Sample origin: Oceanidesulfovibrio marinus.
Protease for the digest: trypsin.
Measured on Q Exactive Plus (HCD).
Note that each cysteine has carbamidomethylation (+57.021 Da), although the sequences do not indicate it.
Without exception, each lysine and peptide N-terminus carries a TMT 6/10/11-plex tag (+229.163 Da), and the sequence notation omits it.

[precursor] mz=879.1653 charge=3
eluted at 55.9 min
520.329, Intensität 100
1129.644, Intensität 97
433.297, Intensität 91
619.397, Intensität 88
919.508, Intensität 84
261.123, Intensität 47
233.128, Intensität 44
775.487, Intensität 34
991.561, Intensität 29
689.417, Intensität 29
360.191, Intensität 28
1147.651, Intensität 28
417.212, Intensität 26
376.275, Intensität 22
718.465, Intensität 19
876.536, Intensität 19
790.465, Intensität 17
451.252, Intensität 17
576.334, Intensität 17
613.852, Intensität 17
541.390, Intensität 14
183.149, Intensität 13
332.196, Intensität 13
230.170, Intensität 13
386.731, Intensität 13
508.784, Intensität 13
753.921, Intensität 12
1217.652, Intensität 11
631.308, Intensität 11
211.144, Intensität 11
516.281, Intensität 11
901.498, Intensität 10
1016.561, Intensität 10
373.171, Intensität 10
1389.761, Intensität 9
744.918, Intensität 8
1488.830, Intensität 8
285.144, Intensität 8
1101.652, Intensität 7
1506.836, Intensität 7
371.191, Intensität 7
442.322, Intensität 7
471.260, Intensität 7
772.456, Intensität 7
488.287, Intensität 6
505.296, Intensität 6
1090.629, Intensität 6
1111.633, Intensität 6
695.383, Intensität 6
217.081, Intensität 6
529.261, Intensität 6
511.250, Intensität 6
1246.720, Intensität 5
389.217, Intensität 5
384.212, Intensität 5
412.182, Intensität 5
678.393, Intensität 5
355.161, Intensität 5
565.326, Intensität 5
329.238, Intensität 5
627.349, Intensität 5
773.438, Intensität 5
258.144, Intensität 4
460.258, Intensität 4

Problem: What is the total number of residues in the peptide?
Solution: It contains 22 residues.

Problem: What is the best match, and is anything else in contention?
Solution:
1) GAFALTEPLPYVGVDTGVVSGK	0.99

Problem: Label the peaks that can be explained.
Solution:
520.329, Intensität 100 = y3
1129.644, Intensität 97 = b9
433.297, Intensität 91 = y2
619.397, Intensität 88 = y4
919.508, Intensität 84 = b7
261.123, Intensität 47 = int(PY)
233.128, Intensität 44 = int(PY-CO)
775.487, Intensität 34 = y6
991.561, Intensität 29 = y8
689.417, Intensität 29 = b5
360.191, Intensität 28 = int(PYV)
1147.651, Intensität 28 = y10
417.212, Intensität 26 = int(PYVG)
376.275, Intensität 22 = y1
718.465, Intensität 19 = y5
876.536, Intensität 19 = y7
790.465, Intensität 17 = b6
451.252, Intensität 17 = none
576.334, Intensität 17 = b4
613.852, Intensität 17 = none
541.390, Intensität 14 = none
183.149, Intensität 13 = int(PL-CO)
332.196, Intensität 13 = int(FAL)
230.170, Intensität 13 = cleaved tag
386.731, Intensität 13 = none
508.784, Intensität 13 = none
753.921, Intensität 12 = y13++
1217.652, Intensität 11 = none
631.308, Intensität 11 = int(PYVGVD)
211.144, Intensität 11 = int(PL)
516.281, Intensität 11 = int(PYVGV)
901.498, Intensität 10 = b7-H2O
1016.561, Intensität 10 = b8
373.171, Intensität 10 = int(GVDT)
1389.761, Intensität 9 = b11
744.918, Intensität 8 = y13-H2O++
1488.830, Intensität 8 = b12
285.144, Intensität 8 = none
1101.652, Intensität 7 = a9
1506.836, Intensität 7 = y13
371.191, Intensität 7 = int(VGVD)
442.322, Intensität 7 = none
471.260, Intensität 7 = int(PLPY)
772.456, Intensität 7 = b6-H2O
488.287, Intensität 6 = none
505.296, Intensität 6 = b3
1090.629, Intensität 6 = y9
1111.633, Intensität 6 = b9-H2O
695.383, Intensität 6 = none
217.081, Intensität 6 = int(DT)
529.261, Intensität 6 = none
511.250, Intensität 6 = none
1246.720, Intensität 5 = y11
389.217, Intensität 5 = none
384.212, Intensität 5 = none
412.182, Intensität 5 = none
678.393, Intensität 5 = none
355.161, Intensität 5 = none
565.326, Intensität 5 = y10-H2O++
329.238, Intensität 5 = none
627.349, Intensität 5 = int(PLPYVG)
773.438, Intensität 5 = none
258.144, Intensität 4 = int(TGV)
460.258, Intensität 4 = none

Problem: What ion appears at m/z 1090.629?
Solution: It is y9 at m/z 1090.629: the last 9 residues (VDTGVVSGK), charge 1+.

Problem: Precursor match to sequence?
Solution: Computed m/z 879.1631, giving +2.5 ppm error.

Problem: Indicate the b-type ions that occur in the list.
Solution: b3, b4, b5, b6, b7, b8, b9, b11 and b12.

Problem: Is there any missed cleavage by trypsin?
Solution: None.